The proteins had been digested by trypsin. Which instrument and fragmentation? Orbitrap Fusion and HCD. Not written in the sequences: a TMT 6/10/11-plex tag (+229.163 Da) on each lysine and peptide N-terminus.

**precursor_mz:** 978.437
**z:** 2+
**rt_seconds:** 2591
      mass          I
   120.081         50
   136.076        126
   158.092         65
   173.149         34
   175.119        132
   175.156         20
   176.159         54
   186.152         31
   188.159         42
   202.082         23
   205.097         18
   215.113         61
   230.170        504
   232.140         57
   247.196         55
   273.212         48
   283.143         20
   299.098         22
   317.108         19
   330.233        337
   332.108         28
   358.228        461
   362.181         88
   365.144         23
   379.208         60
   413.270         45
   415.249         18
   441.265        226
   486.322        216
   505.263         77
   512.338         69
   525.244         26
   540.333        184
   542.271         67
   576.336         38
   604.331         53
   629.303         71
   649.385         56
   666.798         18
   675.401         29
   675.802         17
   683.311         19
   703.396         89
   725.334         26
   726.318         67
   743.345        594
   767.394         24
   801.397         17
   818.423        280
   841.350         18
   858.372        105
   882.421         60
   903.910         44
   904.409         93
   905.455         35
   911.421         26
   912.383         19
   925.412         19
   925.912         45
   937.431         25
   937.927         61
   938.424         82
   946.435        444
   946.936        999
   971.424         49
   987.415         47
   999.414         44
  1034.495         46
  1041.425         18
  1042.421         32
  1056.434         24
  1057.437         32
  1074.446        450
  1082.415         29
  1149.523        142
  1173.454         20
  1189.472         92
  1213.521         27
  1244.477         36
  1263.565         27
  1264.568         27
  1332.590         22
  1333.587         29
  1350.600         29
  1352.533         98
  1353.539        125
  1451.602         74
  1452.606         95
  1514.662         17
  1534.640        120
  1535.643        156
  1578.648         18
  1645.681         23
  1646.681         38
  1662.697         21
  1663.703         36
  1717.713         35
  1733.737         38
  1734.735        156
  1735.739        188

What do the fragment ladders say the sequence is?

For precursor m/z 978.437 and charge 2+: neutral mass 1954.859 Da.

y series from the C-terminal end, starting value H2O + H+ (19.018):
y1 175.119: +156.101 = R
y2 232.140: +57.021 = G
y3 379.208: +147.068 = F
y4 542.271: +163.063 = Y
y5 629.303: +87.032 = S
y6 743.345: +114.042 = N
y7 858.372: +115.027 = D
y8 987.415: +129.043 = E
y9 1074.446: +87.031 = S
y10 1189.472: +115.026 = D
y11 1352.533: +163.061 = Y
y12 1451.602: +99.069 = V
Difference between MH+ and the last y ion: 504.26 = a gap that could be M(+15.99) + Q, after taking off the terminal +229.16

b ions: N-terminus first, starting mass one proton (1.007):
b1 358.228: +357.221 = Q with the terminal +229.16
b2 505.263: +147.035 = M(+15.99)
b3 604.331: +99.068 = V
b4 767.394: +163.063 = Y
b5 882.421: +115.027 = D
b(n) 1213.521: +331.100 = a gap, left open

QM(ox)VYDSEDNSYFGR matches; calculated mass 1954.857 Da.

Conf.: 0.99
Marked peaks: 175.119 [y1], 232.140 [y2], 379.208 [y3], 542.271 [y4], 629.303 [y5], 743.345 [y6], 858.372 [y7], 987.415 [y8], 1074.446 [y9], 1189.472 [y10], 1352.533 [y11], 1451.602 [y12], 358.228 [b1], 505.263 [b2], 604.331 [b3], 767.394 [b4], 882.421 [b5], 1213.521 [b8], 158.092 [y1-NH3], 215.113 [y2-NH3], 362.181 [y3-NH3], 525.244 [y4-NH3], 725.334 [y6-H2O], 841.350 [y7-NH3], 1056.434 [y9-H2O], 1534.640 [y13-CH4SO], 441.265 [b2-CH4SO], 540.333 [b3-CH4SO], 703.396 [b4-CH4SO], 818.423 [b5-CH4SO], 905.455 [b6-CH4SO], 1034.495 [b7-CH4SO], 1149.523 [b8-CH4SO], 1263.565 [b9-CH4SO], 1350.600 [b10-CH4SO], 330.233 [a1], 576.336 [a3], 946.435 [p-CH4SO(2+)], 299.098 [int DNS-H2O], 317.108 [int DNS], 332.108 [int DSE], 365.144 [int NSY], 120.081 [immonium F], 136.076 [immonium Y], 230.170 [intact tag], 946.936 [p-CH4SO(2+) isotope], 1264.568 [b9-CH4SO isotope], 1353.539 [y11 isotope], 1452.606 [y12 isotope], 1535.643 [y13-CH4SO isotope]